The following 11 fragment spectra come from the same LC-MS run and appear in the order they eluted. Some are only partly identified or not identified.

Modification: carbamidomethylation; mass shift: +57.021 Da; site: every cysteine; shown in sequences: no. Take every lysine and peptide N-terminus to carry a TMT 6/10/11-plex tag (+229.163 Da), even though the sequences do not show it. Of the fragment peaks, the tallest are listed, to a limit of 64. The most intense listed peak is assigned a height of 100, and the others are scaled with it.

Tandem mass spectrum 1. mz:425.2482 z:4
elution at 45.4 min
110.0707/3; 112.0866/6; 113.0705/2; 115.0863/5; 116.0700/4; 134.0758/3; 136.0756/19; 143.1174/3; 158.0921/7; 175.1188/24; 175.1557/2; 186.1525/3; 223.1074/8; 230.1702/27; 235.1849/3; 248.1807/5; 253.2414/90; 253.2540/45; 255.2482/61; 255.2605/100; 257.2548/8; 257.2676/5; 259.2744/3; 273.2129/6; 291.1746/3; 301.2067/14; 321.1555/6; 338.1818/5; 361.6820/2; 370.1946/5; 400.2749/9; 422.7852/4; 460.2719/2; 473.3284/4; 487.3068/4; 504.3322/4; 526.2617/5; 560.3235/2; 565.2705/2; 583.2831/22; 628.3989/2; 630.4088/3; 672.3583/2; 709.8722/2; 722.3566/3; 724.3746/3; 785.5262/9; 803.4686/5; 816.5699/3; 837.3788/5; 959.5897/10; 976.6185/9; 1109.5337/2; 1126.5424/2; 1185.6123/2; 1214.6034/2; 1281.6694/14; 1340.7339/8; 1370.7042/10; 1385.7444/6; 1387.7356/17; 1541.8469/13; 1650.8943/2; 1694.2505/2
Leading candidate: AVSKDRGTSYR
ID confidence: 0.99
Molecular formula: C67[13C]8H126N20[15N]2O22 | Calculated monoisotopic mass: 1696.9626 Da | Intensity explained: 30% | Order not fixed by the main ion series: T8-S9
Assignments:
110.0707/3 (?); 112.0866/6 (Imm-R-NH3); 113.0705/2 (?); 115.0863/5 (?); 116.0700/4 (?); 134.0758/3 (?); 136.0756/19 (Imm-Y); 143.1174/3 (?); 158.0921/7 (y1-NH3); 175.1188/24 (y1); 175.1557/2 (?); 186.1525/3 (?); 223.1074/8 (?); 230.1702/27 (tag ion); 235.1849/3 (?); 248.1807/5 (?); 253.2414/90 (?); 253.2540/45 (?); 255.2482/61 (?); 255.2605/100 (?); 257.2548/8 (?); 257.2676/5 (?); 259.2744/3 (?); 273.2129/6 (a1); 291.1746/3 (?); 301.2067/14 (b1); 321.1555/6 (y2-NH3); 338.1818/5 (y2); 361.6820/2 (y6-NH3^2); 370.1946/5 (y6^2); 400.2749/9 (b2); 422.7852/4 (b4^2); 460.2719/2 (?); 473.3284/4 (?); 487.3068/4 (b3); 504.3322/4 (?); 526.2617/5 (y4); 560.3235/2 (int(SKD)); 565.2705/2 (y5-H2O); 583.2831/22 (y5); 628.3989/2 (?); 630.4088/3 (?); 672.3583/2 (?); 709.8722/2 (?); 722.3566/3 (y6-NH3); 724.3746/3 (?); 785.5262/9 (?); 803.4686/5 (?); 816.5699/3 (?); 837.3788/5 (y7-NH3); 959.5897/10 (b5); 976.6185/9 (?); 1109.5337/2 (?); 1126.5424/2 (?); 1185.6123/2 (?); 1214.6034/2 (?); 1281.6694/14 (y9-NH3); 1340.7339/8 (?); 1370.7042/10 (?); 1385.7444/6 (?); 1387.7356/17 (?); 1541.8469/13 (?); 1650.8943/2 (?); 1694.2505/2 (?)

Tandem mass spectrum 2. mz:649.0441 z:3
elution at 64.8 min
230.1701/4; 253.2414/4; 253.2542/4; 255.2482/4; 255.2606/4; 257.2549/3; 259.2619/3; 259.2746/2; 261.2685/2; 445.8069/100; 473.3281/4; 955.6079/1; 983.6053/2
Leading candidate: AKPNNVCTEPK
ID confidence: 0.60
Assignments:
230.1701/4 (tag ion); 253.2414/4 (?); 253.2542/4 (?); 255.2482/4 (?); 255.2606/4 (?); 257.2549/3 (?); 259.2619/3 (?); 259.2746/2 (?); 261.2685/2 (?); 445.8069/100 (?); 473.3281/4 (y2); 955.6079/1 (a5); 983.6053/2 (b5)

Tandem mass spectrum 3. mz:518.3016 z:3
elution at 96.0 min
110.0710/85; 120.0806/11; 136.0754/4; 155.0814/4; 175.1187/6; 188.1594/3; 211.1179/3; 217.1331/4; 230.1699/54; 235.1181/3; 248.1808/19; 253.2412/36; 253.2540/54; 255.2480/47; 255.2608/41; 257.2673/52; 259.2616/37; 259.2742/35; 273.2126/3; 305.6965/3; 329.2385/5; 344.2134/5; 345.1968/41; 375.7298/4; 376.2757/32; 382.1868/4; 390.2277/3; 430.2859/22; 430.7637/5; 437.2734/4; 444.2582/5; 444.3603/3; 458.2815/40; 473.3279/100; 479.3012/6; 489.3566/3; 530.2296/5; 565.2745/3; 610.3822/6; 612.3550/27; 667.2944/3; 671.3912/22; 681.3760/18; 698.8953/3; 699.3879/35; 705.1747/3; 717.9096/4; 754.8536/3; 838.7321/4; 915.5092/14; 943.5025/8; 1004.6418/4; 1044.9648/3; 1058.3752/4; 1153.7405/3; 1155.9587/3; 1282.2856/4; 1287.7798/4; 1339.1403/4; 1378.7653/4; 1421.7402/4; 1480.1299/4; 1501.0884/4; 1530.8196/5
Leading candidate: DIPGSPFHPK
ID confidence: 0.99
Molecular formula: C67[13C]8H115N15[15N]2O18 | Calculated monoisotopic mass: 1551.8815 Da | Intensity explained: 53% | Order not fixed by the main ion series: P3-G4, P6-F7
Assignments:
110.0710/85 (Imm-H); 120.0806/11 (Imm-F); 136.0754/4 (?); 155.0814/4 (int(PG)); 175.1187/6 (?); 188.1594/3 (?); 211.1179/3 (?); 217.1331/4 (?); 230.1699/54 (tag ion); 235.1181/3 (int(HP)); 248.1808/19 (?); 253.2412/36 (?); 253.2540/54 (?); 255.2480/47 (?); 255.2608/41 (?); 257.2673/52 (?); 259.2616/37 (?); 259.2742/35 (?); 273.2126/3 (?); 305.6965/3 (y3^2); 329.2385/5 (?); 344.2134/5 (?); 345.1968/41 (b1); 375.7298/4 (?); 376.2757/32 (y1); 382.1868/4 (int(PFH)); 390.2277/3 (?); 430.2859/22 (a2); 430.7637/5 (?); 437.2734/4 (?); 444.2582/5 (?); 444.3603/3 (?); 458.2815/40 (b2); 473.3279/100 (y2); 479.3012/6 (?); 489.3566/3 (?); 530.2296/5 (?); 565.2745/3 (?); 610.3822/6 (y3); 612.3550/27 (b4); 667.2944/3 (?); 671.3912/22 (a5); 681.3760/18 (b5-H2O); 698.8953/3 (?); 699.3879/35 (b5); 705.1747/3 (?); 717.9096/4 (?); 754.8536/3 (?); 838.7321/4 (?); 915.5092/14 (a7); 943.5025/8 (b7); 1004.6418/4 (?); 1044.9648/3 (?); 1058.3752/4 (?); 1153.7405/3 (?); 1155.9587/3 (?); 1282.2856/4 (?); 1287.7798/4 (?); 1339.1403/4 (?); 1378.7653/4 (?); 1421.7402/4 (?); 1480.1299/4 (?); 1501.0884/4 (?); 1530.8196/5 (?)

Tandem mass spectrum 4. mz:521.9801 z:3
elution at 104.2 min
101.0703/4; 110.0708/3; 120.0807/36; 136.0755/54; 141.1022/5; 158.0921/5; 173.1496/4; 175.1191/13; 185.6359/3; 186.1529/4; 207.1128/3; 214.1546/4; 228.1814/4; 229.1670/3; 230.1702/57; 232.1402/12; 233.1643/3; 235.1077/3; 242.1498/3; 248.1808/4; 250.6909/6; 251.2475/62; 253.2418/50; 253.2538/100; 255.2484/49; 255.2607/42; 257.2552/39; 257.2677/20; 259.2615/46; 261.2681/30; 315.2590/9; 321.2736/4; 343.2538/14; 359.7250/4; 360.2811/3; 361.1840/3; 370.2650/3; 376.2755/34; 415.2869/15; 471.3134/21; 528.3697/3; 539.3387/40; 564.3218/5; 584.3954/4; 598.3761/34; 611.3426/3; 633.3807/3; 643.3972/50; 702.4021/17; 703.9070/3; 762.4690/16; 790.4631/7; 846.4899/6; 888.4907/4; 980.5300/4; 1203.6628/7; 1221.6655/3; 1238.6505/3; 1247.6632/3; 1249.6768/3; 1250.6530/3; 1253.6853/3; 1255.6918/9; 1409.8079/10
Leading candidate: IQIFDKEGR
ID confidence: 0.90
Molecular formula: C65[13C]8H120N16[15N]2O19 | Calculated monoisotopic mass: 1562.9186 Da | Intensity explained: 20% | Order not fixed by the main ion series: F4-D5
Assignments:
101.0703/4 (Imm-Q); 110.0708/3 (?); 120.0807/36 (Imm-F); 136.0755/54 (?); 141.1022/5 (?); 158.0921/5 (y1-NH3); 173.1496/4 (?); 175.1191/13 (y1); 185.6359/3 (?); 186.1529/4 (?); 207.1128/3 (?); 214.1546/4 (?); 228.1814/4 (?); 229.1670/3 (?); 230.1702/57 (tag ion); 232.1402/12 (y2); 233.1643/3 (?); 235.1077/3 (?); 242.1498/3 (?); 248.1808/4 (?); 250.6909/6 (?); 251.2475/62 (?); 253.2418/50 (?); 253.2538/100 (?); 255.2484/49 (?); 255.2607/42 (?); 257.2552/39 (?); 257.2677/20 (?); 259.2615/46 (?); 261.2681/30 (?); 315.2590/9 (a1); 321.2736/4 (?); 343.2538/14 (b1); 359.7250/4 (y4^2); 360.2811/3 (?); 361.1840/3 (y3); 370.2650/3 (?); 376.2755/34 (?); 415.2869/15 (?); 471.3134/21 (b2); 528.3697/3 (?); 539.3387/40 (?); 564.3218/5 (?); 584.3954/4 (b3); 598.3761/34 (?); 611.3426/3 (y8^2); 633.3807/3 (?); 643.3972/50 (?); 702.4021/17 (?); 703.9070/3 (?); 762.4690/16 (?); 790.4631/7 (?); 846.4899/6 (b5); 888.4907/4 (?); 980.5300/4 (y6); 1203.6628/7 (y8-H2O); 1221.6655/3 (y8); 1238.6505/3 (?); 1247.6632/3 (?); 1249.6768/3 (?); 1250.6530/3 (?); 1253.6853/3 (?); 1255.6918/9 (?); 1409.8079/10 (?)

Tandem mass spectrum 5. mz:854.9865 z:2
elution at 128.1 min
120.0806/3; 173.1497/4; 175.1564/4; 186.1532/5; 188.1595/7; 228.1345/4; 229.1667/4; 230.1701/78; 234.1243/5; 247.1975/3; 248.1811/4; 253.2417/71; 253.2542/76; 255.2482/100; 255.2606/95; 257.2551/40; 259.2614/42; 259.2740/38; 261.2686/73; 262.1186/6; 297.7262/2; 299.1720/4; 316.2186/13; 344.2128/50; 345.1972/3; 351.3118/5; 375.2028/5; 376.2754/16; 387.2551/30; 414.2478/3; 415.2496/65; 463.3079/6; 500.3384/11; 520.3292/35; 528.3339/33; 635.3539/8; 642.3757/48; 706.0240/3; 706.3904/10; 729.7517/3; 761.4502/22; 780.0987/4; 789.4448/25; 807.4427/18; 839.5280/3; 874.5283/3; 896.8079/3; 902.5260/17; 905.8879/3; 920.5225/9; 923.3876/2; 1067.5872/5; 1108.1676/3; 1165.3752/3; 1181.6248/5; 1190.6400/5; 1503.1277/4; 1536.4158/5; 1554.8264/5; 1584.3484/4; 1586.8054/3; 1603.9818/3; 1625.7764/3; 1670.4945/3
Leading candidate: NAINFLTADGSK
ID confidence: 0.99
Molecular formula: C70[13C]8H127N17[15N]2O23 | Calculated monoisotopic mass: 1707.9561 Da | Intensity explained: 44% | Order not fixed by the main ion series: none
Assignments:
120.0806/3 (Imm-F); 173.1497/4 (?); 175.1564/4 (?); 186.1532/5 (?); 188.1595/7 (?); 228.1345/4 (?); 229.1667/4 (?); 230.1701/78 (tag ion); 234.1243/5 (?); 247.1975/3 (?); 248.1811/4 (?); 253.2417/71 (?); 253.2542/76 (?); 255.2482/100 (?); 255.2606/95 (?); 257.2551/40 (?); 259.2614/42 (?); 259.2740/38 (?); 261.2686/73 (?); 262.1186/6 (?); 297.7262/2 (?); 299.1720/4 (int(AIN)); 316.2186/13 (a1); 344.2128/50 (b1); 345.1972/3 (?); 351.3118/5 (?); 375.2028/5 (int(INF)); 376.2754/16 (y1); 387.2551/30 (a2); 414.2478/3 (?); 415.2496/65 (b2); 463.3079/6 (y2); 500.3384/11 (a3); 520.3292/35 (y3); 528.3339/33 (b3); 635.3539/8 (y4); 642.3757/48 (b4); 706.0240/3 (?); 706.3904/10 (y5); 729.7517/3 (?); 761.4502/22 (a5); 780.0987/4 (?); 789.4448/25 (b5); 807.4427/18 (y6); 839.5280/3 (?); 874.5283/3 (a6); 896.8079/3 (?); 902.5260/17 (b6); 905.8879/3 (?); 920.5225/9 (y7); 923.3876/2 (?); 1067.5872/5 (y8); 1108.1676/3 (?); 1165.3752/3 (?); 1181.6248/5 (y9); 1190.6400/5 (?); 1503.1277/4 (?); 1536.4158/5 (?); 1554.8264/5 (?); 1584.3484/4 (?); 1586.8054/3 (?); 1603.9818/3 (?); 1625.7764/3 (?); 1670.4945/3 (?)

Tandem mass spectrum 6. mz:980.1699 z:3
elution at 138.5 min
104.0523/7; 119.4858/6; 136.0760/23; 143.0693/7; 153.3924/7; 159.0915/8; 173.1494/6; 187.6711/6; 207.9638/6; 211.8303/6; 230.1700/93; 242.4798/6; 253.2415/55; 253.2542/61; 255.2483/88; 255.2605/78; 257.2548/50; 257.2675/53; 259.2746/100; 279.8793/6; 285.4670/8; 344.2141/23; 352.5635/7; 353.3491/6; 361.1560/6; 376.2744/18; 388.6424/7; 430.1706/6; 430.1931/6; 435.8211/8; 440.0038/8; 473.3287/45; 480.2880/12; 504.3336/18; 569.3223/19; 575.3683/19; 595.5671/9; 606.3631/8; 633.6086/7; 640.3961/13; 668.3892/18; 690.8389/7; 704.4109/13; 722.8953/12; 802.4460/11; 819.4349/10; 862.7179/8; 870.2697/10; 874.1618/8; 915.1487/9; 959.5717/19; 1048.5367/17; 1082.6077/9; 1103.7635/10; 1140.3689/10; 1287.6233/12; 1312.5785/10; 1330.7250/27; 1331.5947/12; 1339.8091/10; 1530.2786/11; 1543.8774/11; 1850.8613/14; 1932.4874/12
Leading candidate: AKWDAWNNLSDMTQDEAQK
ID confidence: 0.90
Molecular formula: C120[13C]12H203N30[15N]3O40S | Calculated monoisotopic mass: 2937.4899 Da | Intensity explained: 22% | Order not fixed by the main ion series: A1-D4, A5-N7, L9-M12, T13-Q14
Assignments:
104.0523/7 (Imm-M); 119.4858/6 (?); 136.0760/23 (?); 143.0693/7 (?); 153.3924/7 (?); 159.0915/8 (Imm-W); 173.1494/6 (?); 187.6711/6 (?); 207.9638/6 (?); 211.8303/6 (?); 230.1700/93 (tag ion); 242.4798/6 (?); 253.2415/55 (?); 253.2542/61 (?); 255.2483/88 (?); 255.2605/78 (?); 257.2548/50 (?); 257.2675/53 (?); 259.2746/100 (?); 279.8793/6 (?); 285.4670/8 (?); 344.2141/23 (?); 352.5635/7 (?); 353.3491/6 (?); 361.1560/6 (?); 376.2744/18 (y1); 388.6424/7 (?); 430.1706/6 (?); 430.1931/6 (?); 435.8211/8 (?); 440.0038/8 (?); 473.3287/45 (?); 480.2880/12 (b4^2); 504.3336/18 (y2); 569.3223/19 (?); 575.3683/19 (y3); 595.5671/9 (?); 606.3631/8 (?); 633.6086/7 (?); 640.3961/13 (?); 668.3892/18 (?); 690.8389/7 (?); 704.4109/13 (y4); 722.8953/12 (b8^2); 802.4460/11 (?); 819.4349/10 (y5); 862.7179/8 (?); 870.2697/10 (?); 874.1618/8 (?); 915.1487/9 (?); 959.5717/19 (b4); 1048.5367/17 (y7); 1082.6077/9 (?); 1103.7635/10 (?); 1140.3689/10 (?); 1287.6233/12 (?); 1312.5785/10 (?); 1330.7250/27 (b7); 1331.5947/12 (?); 1339.8091/10 (?); 1530.2786/11 (?); 1543.8774/11 (?); 1850.8613/14 (?); 1932.4874/12 (?)

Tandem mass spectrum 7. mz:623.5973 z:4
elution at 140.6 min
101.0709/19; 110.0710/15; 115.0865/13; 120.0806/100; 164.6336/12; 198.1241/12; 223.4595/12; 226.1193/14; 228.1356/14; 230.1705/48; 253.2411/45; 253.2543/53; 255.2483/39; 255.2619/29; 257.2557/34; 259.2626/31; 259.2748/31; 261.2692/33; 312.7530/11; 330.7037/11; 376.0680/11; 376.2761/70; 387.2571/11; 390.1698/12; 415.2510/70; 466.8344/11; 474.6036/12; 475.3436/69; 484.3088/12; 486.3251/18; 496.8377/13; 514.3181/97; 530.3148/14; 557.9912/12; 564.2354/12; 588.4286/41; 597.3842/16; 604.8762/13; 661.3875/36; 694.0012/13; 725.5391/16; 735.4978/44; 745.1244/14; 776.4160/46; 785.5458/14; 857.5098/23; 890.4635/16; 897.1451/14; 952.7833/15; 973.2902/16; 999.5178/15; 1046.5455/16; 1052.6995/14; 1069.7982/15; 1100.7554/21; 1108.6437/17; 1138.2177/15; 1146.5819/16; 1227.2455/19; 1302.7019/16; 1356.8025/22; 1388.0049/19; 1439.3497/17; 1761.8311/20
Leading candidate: GQVFDNQQIGNTPQFIVK
ID confidence: 0.99
Molecular formula: C107[13C]8H181N27[15N]2O32 | Calculated monoisotopic mass: 2490.3637 Da | Intensity explained: 44% | Order not fixed by the main ion series: G1-Q2, I9-Q14
Assignments:
101.0709/19 (Imm-Q); 110.0710/15 (?); 115.0865/13 (?); 120.0806/100 (Imm-F); 164.6336/12 (?); 198.1241/12 (?); 223.4595/12 (?); 226.1193/14 (?); 228.1356/14 (?); 230.1705/48 (tag ion); 253.2411/45 (?); 253.2543/53 (?); 255.2483/39 (?); 255.2619/29 (?); 257.2557/34 (?); 259.2626/31 (?); 259.2748/31 (?); 261.2692/33 (?); 312.7530/11 (?); 330.7037/11 (?); 376.0680/11 (?); 376.2761/70 (y1); 387.2571/11 (a2); 390.1698/12 (?); 415.2510/70 (b2); 466.8344/11 (?); 474.6036/12 (?); 475.3436/69 (y2); 484.3088/12 (?); 486.3251/18 (a3); 496.8377/13 (?); 514.3181/97 (b3); 530.3148/14 (?); 557.9912/12 (?); 564.2354/12 (?); 588.4286/41 (y3); 597.3842/16 (?); 604.8762/13 (?); 661.3875/36 (b4); 694.0012/13 (?); 725.5391/16 (?); 735.4978/44 (y4); 745.1244/14 (?); 776.4160/46 (b5); 785.5458/14 (?); 857.5098/23 (?); 890.4635/16 (b6); 897.1451/14 (?); 952.7833/15 (?); 973.2902/16 (?); 999.5178/15 (?); 1046.5455/16 (?); 1052.6995/14 (?); 1069.7982/15 (?); 1100.7554/21 (?); 1108.6437/17 (?); 1138.2177/15 (?); 1146.5819/16 (b8); 1227.2455/19 (?); 1302.7019/16 (?); 1356.8025/22 (?); 1388.0049/19 (?); 1439.3497/17 (?); 1761.8311/20 (?)

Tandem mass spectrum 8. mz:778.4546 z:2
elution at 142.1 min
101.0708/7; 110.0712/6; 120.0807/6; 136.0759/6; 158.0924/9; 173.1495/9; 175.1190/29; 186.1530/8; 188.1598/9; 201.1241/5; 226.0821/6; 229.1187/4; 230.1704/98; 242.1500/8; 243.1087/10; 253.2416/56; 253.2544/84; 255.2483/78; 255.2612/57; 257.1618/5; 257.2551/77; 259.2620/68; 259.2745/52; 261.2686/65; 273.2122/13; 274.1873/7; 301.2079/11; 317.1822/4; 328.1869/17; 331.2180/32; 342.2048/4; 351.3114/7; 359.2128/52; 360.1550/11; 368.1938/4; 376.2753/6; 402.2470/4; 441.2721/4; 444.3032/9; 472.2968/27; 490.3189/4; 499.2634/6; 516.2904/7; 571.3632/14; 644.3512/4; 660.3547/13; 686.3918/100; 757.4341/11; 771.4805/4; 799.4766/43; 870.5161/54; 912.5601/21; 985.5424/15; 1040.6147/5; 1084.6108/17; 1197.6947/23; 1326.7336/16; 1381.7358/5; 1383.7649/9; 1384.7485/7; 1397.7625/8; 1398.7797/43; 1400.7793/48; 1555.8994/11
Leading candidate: ELVDILQNQVR
ID confidence: 0.99
Molecular formula: C65[13C]4H119N18[15N]O21 | Calculated monoisotopic mass: 1554.8932 Da | Intensity explained: 44% | Order not fixed by the main ion series: none
Assignments:
101.0708/7 (Imm-Q); 110.0712/6 (?); 120.0807/6 (?); 136.0759/6 (?); 158.0924/9 (y1-NH3); 173.1495/9 (?); 175.1190/29 (y1); 186.1530/8 (?); 188.1598/9 (?); 201.1241/5 (?); 226.0821/6 (?); 229.1187/4 (?); 230.1704/98 (tag ion); 242.1500/8 (?); 243.1087/10 (?); 253.2416/56 (?); 253.2544/84 (?); 255.2483/78 (?); 255.2612/57 (?); 257.1618/5 (y2-NH3); 257.2551/77 (?); 259.2620/68 (?); 259.2745/52 (?); 261.2686/65 (?); 273.2122/13 (?); 274.1873/7 (y2); 301.2079/11 (?); 317.1822/4 (?); 328.1869/17 (int(LVD)); 331.2180/32 (a1); 342.2048/4 (int(DIL)); 351.3114/7 (?); 359.2128/52 (b1); 360.1550/11 (?); 368.1938/4 (?); 376.2753/6 (?); 402.2470/4 (y3); 441.2721/4 (int(LVDI)); 444.3032/9 (a2); 472.2968/27 (b2); 490.3189/4 (?); 499.2634/6 (y4-NH3); 516.2904/7 (y4); 571.3632/14 (b3); 644.3512/4 (y5); 660.3547/13 (?); 686.3918/100 (b4); 757.4341/11 (y6); 771.4805/4 (a5); 799.4766/43 (b5); 870.5161/54 (y7); 912.5601/21 (b6); 985.5424/15 (y8); 1040.6147/5 (b7); 1084.6108/17 (y9); 1197.6947/23 (y10); 1326.7336/16 (?); 1381.7358/5 (?); 1383.7649/9 (?); 1384.7485/7 (?); 1397.7625/8 (?); 1398.7797/43 (?); 1400.7793/48 (?); 1555.8994/11 (precursor)

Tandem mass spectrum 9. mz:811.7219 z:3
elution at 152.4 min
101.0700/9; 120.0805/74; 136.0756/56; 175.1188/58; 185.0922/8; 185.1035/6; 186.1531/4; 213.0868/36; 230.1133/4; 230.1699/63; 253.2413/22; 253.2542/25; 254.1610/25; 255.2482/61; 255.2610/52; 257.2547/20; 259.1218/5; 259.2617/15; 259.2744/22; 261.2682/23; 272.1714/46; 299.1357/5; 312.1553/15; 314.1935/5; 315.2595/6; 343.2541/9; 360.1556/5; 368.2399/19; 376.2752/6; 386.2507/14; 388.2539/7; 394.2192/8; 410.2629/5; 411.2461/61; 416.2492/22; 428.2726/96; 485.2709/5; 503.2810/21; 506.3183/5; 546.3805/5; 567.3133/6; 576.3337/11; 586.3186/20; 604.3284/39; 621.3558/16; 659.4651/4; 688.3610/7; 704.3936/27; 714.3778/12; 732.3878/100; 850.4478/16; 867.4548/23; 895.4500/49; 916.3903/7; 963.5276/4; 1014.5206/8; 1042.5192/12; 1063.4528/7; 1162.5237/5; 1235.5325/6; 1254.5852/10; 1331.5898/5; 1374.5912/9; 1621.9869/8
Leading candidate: WSTQYFPDVFECTDPRR
ID confidence: 0.99
Molecular formula: C107[13C]4H158N27[15N]O32S | Calculated monoisotopic mass: 2432.1422 Da | Intensity explained: 65% | Order not fixed by the main ion series: P7-D14, P15-R16
Assignments:
101.0700/9 (Imm-Q); 120.0805/74 (Imm-F); 136.0756/56 (Imm-Y); 175.1188/58 (y1); 185.0922/8 (int(PD-CO)); 185.1035/6 (?); 186.1531/4 (?); 213.0868/36 (int(PD)); 230.1133/4 (int(TQ)); 230.1699/63 (tag ion); 253.2413/22 (?); 253.2542/25 (?); 254.1610/25 (int(PR)); 255.2482/61 (?); 255.2610/52 (?); 257.2547/20 (?); 259.1218/5 (?); 259.2617/15 (?); 259.2744/22 (?); 261.2682/23 (?); 272.1714/46 (?); 299.1357/5 (?); 312.1553/15 (int(PDV)); 314.1935/5 (y2-NH3); 315.2595/6 (?); 343.2541/9 (?); 360.1556/5 (int(FPD)); 368.2399/19 (?); 376.2752/6 (?); 386.2507/14 (?); 388.2539/7 (a1); 394.2192/8 (?); 410.2629/5 (y3-H2O); 411.2461/61 (y3-NH3); 416.2492/22 (b1); 428.2726/96 (y3); 485.2709/5 (b2-H2O); 503.2810/21 (b2); 506.3183/5 (?); 546.3805/5 (?); 567.3133/6 (?); 576.3337/11 (a3); 586.3186/20 (b3-H2O); 604.3284/39 (b3); 621.3558/16 (?); 659.4651/4 (?); 688.3610/7 (?); 704.3936/27 (a4); 714.3778/12 (b4-H2O); 732.3878/100 (b4); 850.4478/16 (?); 867.4548/23 (a5); 895.4500/49 (b5); 916.3903/7 (y7-NH3); 963.5276/4 (?); 1014.5206/8 (a6); 1042.5192/12 (b6); 1063.4528/7 (y8-NH3); 1162.5237/5 (y9-NH3); 1235.5325/6 (?); 1254.5852/10 (?); 1331.5898/5 (?); 1374.5912/9 (?); 1621.9869/8 (?)
Probably co-isolated: LYTQDLLGLK [z=2] - 376.2752 (y1), 506.3183 (b2), 546.3805 (y3), 659.4651 (y4), 850.4478 (b5), 963.5276 (b6)

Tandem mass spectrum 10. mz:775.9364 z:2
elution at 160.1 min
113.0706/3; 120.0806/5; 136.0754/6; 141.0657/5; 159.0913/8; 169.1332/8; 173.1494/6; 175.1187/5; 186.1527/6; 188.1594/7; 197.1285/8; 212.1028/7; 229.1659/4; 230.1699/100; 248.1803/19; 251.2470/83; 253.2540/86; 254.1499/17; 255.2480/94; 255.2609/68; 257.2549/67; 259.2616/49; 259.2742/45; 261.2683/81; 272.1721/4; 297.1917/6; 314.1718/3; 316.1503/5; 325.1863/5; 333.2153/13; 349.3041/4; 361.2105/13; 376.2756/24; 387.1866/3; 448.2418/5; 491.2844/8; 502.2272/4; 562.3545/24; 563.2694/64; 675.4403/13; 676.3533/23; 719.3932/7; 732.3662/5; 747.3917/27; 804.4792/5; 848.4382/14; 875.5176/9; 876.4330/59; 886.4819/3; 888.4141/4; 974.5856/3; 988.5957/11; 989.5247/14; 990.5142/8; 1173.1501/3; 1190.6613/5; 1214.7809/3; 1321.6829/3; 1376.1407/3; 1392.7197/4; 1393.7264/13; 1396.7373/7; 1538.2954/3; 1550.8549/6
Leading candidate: MSDLAELWK
ID confidence: 0.99
Molecular formula: C65[13C]8H117N13[15N]2O19S | Calculated monoisotopic mass: 1549.8580 Da | Intensity explained: 37% | Order not fixed by the main ion series: none
Assignments:
113.0706/3 (?); 120.0806/5 (?); 136.0754/6 (?); 141.0657/5 (?); 159.0913/8 (Imm-W); 169.1332/8 (?); 173.1494/6 (?); 175.1187/5 (?); 186.1527/6 (?); 188.1594/7 (?); 197.1285/8 (?); 212.1028/7 (?); 229.1659/4 (?); 230.1699/100 (tag ion); 248.1803/19 (?); 251.2470/83 (?); 253.2540/86 (?); 254.1499/17 (?); 255.2480/94 (?); 255.2609/68 (?); 257.2549/67 (?); 259.2616/49 (?); 259.2742/45 (?); 261.2683/81 (?); 272.1721/4 (?); 297.1917/6 (?); 314.1718/3 (int(LAE)); 316.1503/5 (int(SDL)); 325.1863/5 (?); 333.2153/13 (a1); 349.3041/4 (?); 361.2105/13 (b1); 376.2756/24 (y1); 387.1866/3 (int(SDLA)); 448.2418/5 (b2); 491.2844/8 (?); 502.2272/4 (?); 562.3545/24 (y2); 563.2694/64 (b3); 675.4403/13 (y3); 676.3533/23 (b4); 719.3932/7 (a5); 732.3662/5 (?); 747.3917/27 (b5); 804.4792/5 (y4); 848.4382/14 (a6); 875.5176/9 (y5); 876.4330/59 (b6); 886.4819/3 (?); 888.4141/4 (?); 974.5856/3 (?); 988.5957/11 (y6); 989.5247/14 (b7); 990.5142/8 (?); 1173.1501/3 (?); 1190.6613/5 (y8); 1214.7809/3 (?); 1321.6829/3 (?); 1376.1407/3 (?); 1392.7197/4 (?); 1393.7264/13 (?); 1396.7373/7 (?); 1538.2954/3 (?); 1550.8549/6 (precursor)

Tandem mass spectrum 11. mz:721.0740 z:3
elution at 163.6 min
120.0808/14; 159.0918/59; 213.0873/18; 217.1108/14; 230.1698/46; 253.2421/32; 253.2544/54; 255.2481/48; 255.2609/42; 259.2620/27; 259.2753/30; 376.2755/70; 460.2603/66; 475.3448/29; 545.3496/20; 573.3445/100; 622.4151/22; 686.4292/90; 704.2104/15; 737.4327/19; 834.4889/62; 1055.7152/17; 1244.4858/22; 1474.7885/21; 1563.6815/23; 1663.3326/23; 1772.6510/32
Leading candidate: TEIIWNNLNPDFVK
ID confidence: 0.99
Molecular formula: C95[13C]8H159N21[15N]2O27 | Calculated monoisotopic mass: 2160.1985 Da | Intensity explained: 61% | Order not fixed by the main ion series: T1-E2, W5-N9
Assignments:
120.0808/14 (Imm-F); 159.0918/59 (Imm-W); 213.0873/18 (int(PD)); 217.1108/14 (?); 230.1698/46 (tag ion); 253.2421/32 (?); 253.2544/54 (?); 255.2481/48 (?); 255.2609/42 (?); 259.2620/27 (?); 259.2753/30 (?); 376.2755/70 (y1); 460.2603/66 (b2); 475.3448/29 (y2); 545.3496/20 (a3); 573.3445/100 (b3); 622.4151/22 (y3); 686.4292/90 (b4); 704.2104/15 (?); 737.4327/19 (y4); 834.4889/62 (y5); 1055.7152/17 (?); 1244.4858/22 (?); 1474.7885/21 (?); 1563.6815/23 (?); 1663.3326/23 (?); 1772.6510/32 (?)

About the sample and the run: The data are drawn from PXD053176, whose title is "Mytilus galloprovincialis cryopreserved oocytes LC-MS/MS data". The origin of the sample is Mytilus galloprovincialis. Recorded for this sample: material: oocytes; multiplexed conditions: seawater control, DMSO 1.5 M, ethylene glycol 1.5 M, each cryoprotectant with flash freezing or monitored slow freezing; fraction: 6. The peptides come from proteins digested with trypsin. The experiment used LTQ Orbitrap Elite as its mass spectrometer.